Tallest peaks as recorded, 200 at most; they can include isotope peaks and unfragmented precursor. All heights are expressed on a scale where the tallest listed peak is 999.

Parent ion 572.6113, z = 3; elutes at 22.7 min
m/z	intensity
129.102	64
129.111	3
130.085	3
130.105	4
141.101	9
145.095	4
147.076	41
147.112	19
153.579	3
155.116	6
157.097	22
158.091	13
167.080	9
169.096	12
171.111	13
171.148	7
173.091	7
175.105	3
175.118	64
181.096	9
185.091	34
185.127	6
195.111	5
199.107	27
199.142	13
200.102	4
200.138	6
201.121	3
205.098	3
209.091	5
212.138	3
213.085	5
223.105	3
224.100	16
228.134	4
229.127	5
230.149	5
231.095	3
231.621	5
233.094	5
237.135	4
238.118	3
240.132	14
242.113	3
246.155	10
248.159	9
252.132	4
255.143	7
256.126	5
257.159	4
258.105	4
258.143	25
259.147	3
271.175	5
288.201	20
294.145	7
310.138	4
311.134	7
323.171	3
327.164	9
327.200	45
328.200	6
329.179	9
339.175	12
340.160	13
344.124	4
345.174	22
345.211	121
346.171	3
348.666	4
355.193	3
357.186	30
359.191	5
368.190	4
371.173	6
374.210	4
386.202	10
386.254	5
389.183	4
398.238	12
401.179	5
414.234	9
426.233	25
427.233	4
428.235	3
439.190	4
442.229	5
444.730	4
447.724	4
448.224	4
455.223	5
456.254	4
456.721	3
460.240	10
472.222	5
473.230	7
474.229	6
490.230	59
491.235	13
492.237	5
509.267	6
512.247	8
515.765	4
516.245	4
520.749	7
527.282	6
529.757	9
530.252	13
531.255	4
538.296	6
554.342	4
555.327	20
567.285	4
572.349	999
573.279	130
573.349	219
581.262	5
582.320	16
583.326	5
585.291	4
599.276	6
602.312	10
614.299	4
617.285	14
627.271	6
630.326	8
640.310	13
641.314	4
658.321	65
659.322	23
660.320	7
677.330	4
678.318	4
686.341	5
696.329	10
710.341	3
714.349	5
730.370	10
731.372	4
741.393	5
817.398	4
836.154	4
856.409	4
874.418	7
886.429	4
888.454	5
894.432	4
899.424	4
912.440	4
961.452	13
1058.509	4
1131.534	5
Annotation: 147.076: y2, 345.174: y4, 602.312: y6, 730.370: y8, 817.398: y9, 874.418: y10, 961.452: y11, 1058.509: y12, 529.757: y12++, 258.143: b2, 359.191: b3, 490.230: b4, 294.145: b5++, 658.321: b6, 899.424: b9, 327.164: y4-H2O, 585.291: y6-NH3, 856.409: y10-H2O, 520.749: y12-H2O++, 240.132: b2-H2O, 472.222: b4-H2O, 640.310: b6-H2O, 677.330: b14-H2O++, 230.149: a2, 630.326: a6, 224.100: int. PSG-H2O, 238.118: int. APS-H2O, 242.113: int. PSG, 256.126: int. APS, 257.159: int. GAK, 329.179: int. AKE, 355.193: int. KEP, 386.202: int. GAKE, 426.233: int. AKEP, 259.147: b2 13C, 427.233: int. AKEP 13C, 491.235: b4 13C, 492.237: b4 13C2, 641.314: b6-H2O 13C, 659.322: b6 13C, 660.320: b6 13C2, 731.372: y8 13C
Possible identities:
1. KETMPAPSGSGAKEPTAG, probability 99%
Chemical formula: C71H118N20O27S | Theoretical neutral mass: 1714.8196 Da | Precursor error: -4.4 ppm | Intensity explained: 17% | Protein's organism: Nitrospira moscoviensis | Precursor neutral mass: 1714.812 Da

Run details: The sample is from Nitrospira moscoviensis. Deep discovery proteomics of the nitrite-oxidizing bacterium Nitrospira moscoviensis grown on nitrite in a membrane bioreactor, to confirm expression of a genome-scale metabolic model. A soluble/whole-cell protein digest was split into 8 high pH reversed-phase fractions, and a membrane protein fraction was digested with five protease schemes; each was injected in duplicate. Sample details: run type: fraction series; strain: M-1; genome: NZ_CP011801.1; material: cells; medium: NOB mineral salts medium with nitrite; setting: membrane bioreactor, steady state; extract: soluble protein fraction, high pH reversed-phase fractionated; fraction: high pH fraction 2. The peptides result from digestion with trypsin. The data come from Q Exactive.